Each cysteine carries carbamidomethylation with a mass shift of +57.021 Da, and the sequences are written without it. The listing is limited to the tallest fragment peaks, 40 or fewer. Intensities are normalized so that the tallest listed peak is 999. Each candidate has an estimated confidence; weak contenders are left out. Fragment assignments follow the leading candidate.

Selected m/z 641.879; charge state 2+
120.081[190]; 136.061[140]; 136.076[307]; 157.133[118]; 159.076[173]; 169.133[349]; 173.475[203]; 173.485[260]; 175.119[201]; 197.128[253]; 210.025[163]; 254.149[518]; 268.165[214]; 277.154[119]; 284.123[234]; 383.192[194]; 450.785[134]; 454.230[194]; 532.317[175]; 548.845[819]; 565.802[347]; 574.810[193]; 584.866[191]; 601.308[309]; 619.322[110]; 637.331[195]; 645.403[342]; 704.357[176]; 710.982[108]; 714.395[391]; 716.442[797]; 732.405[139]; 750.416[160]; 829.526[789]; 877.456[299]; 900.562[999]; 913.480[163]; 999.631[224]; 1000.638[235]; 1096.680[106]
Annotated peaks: 900.562: y8 | 548.845: y10++ | 716.442: y6 | 829.526: y7 | 169.133: internal PV-CO | 645.403: y5 | 197.128: internal PV | 1000.638: y9 iso1 | 284.123: b3 | 999.631: y9 | 268.165: internal APV | 383.192: b4 | 454.230: b5 | 532.317: y4 | 159.076: a2 | 450.785: y8++ | 1096.680: y10
Hits:
1. DAPVALALTRQK, 99%
Formula: C56H99N17O17
Theoretical neutral mass: 1281.7405 Da
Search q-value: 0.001
From protein: Transketolase (tkt, T0BI13)
Location: 509-520
Precursor neutral mass: 1281.743 Da

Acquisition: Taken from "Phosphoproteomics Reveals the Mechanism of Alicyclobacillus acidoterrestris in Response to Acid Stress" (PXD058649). Material from Alicyclobacillus acidoterrestris was analysed. Conditions of this sample: material: cells; medium: AAM medium. Digestion: trypsin. Spectra were recorded on Q Exactive HF using HCD fragmentation.